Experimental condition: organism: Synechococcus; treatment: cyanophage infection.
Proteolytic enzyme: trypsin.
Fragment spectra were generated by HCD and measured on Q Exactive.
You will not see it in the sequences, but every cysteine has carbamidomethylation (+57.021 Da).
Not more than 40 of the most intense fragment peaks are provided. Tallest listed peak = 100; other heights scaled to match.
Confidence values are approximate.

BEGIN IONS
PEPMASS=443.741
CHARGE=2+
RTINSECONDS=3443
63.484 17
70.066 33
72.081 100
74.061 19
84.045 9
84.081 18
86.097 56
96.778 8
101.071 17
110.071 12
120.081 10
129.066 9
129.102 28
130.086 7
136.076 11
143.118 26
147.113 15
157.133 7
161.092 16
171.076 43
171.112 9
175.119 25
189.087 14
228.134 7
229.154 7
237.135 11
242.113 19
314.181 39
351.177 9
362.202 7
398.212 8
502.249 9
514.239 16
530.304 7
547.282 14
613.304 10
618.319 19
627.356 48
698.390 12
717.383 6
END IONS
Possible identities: {"TSAPNLQR": "98%"}
PTMs: none | Chemical formula: C36H63N13O13 | Calculated mass: 885.4668 Da | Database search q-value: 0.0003 | Neutral mass: 885.467 Da | Residues whose order the peaks leave open: T1-S2, N5-Q7
What each peak is: 175.119 = y1 +R | 530.304 = y4 +NLQ | 627.356 = y5 +P | 314.181 = y5^2 | 698.390 = y6 +A | 189.087 = b2 +TS | 171.076 = b2-H2O | 242.113 = b3-H2O | 74.061 = a1 | 161.092 = a2 | 228.134 = internal-NL | 70.066 = P immonium | 84.045 = Q-NH3 immonium | 86.097 = L/I immonium | 101.071 = Q immonium